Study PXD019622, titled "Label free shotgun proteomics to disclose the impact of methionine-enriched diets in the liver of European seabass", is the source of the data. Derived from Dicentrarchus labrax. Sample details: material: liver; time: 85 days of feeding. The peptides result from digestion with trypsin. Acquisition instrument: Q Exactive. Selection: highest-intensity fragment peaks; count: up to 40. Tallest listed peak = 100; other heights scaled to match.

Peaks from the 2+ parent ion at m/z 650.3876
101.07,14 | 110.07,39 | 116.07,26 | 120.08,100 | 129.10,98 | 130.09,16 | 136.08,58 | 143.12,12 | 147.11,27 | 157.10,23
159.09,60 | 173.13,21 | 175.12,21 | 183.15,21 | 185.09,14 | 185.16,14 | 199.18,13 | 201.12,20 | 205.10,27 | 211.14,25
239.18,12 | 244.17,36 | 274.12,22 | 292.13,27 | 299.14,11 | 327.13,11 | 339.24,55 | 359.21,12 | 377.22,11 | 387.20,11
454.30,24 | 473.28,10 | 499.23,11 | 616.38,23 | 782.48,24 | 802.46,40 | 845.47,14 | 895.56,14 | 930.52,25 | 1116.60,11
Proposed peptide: FGSLLSIQPIKP
P(correct): 0.99
PTMs: none
Theoretical neutral mass: 1298.7598 Da
Error: +0.6 ppm
Explained intensity: 36%
Cleavages seen: 7 of 11
Species: Dicentrarchus labrax
Neutral mass: 1298.761 Da
Order not fixed by the main ion series: F1-G2, S6-Q8, P9-I10
Peak identities:
mz,ion
116.07,y1
244.17,y2
454.30,y4
782.48,y7
895.56,y8
205.10,b2
292.13,b3
339.24,y3-H2O
274.12,b3-H2O
387.20,b4-H2O
101.07,Q immonium
120.08,F immonium
Apparently also in the isolation window: SPWQWSLIQR (2+), giving y1 175.12, b2 185.09, b4 499.23, y5 616.38, y6 802.46, y7 930.52, y8 1116.60